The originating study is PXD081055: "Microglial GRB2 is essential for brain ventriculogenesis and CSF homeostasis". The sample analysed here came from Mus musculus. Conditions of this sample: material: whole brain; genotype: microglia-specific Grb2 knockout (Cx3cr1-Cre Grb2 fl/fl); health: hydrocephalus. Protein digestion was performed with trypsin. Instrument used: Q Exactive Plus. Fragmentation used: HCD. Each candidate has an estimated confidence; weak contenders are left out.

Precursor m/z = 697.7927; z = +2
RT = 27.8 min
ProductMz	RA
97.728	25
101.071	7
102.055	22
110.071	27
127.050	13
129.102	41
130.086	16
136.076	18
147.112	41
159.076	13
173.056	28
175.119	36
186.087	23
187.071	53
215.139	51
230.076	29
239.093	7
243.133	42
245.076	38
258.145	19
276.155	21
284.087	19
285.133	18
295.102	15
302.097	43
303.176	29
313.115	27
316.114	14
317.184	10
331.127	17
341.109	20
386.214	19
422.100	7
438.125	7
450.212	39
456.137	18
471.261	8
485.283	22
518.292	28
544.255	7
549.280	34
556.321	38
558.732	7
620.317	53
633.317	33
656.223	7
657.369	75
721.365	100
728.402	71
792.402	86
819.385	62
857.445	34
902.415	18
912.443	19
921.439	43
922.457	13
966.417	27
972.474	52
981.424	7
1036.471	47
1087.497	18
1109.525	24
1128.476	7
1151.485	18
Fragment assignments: y1 +R at 175.119, y3 +GA at 303.176, y4 +M[Oxidation] at 450.212, y5 +V at 549.280, y6 +A at 620.317, y7 +T at 721.365, y8 +A at 792.402, y9 +E at 921.439, y10 +D at 1036.471, b2 +GD at 173.056, b3 +G at 230.076, y4-CH4SO at 386.214, y5-CH4SO at 485.283, y6-CH4SO at 556.321, y7-CH4SO at 657.369, y8-CH4SO at 728.402, y9-CH4SO at 857.445, y10-CH4SO at 972.474, b4-H2O at 341.109, b5-H2O at 456.137, internal-DGE-H2O at 284.087, internal-DGE at 302.097, internal-DEA at 316.114, imm(E) at 102.055
Likeliest peptide: GDGEDEATAVM[Oxidation]GAR
Estimated probability: 99%
Calculated mass: 1393.5780 Da
Intensity explained: 53%
Bond coverage: 11 of 13
Protein: Reticulon-1 (Rtn1, Q8K0T0)
Neutral mass: 1393.571 Da
Order not fixed by the main ion series: G1-D2, G12-A13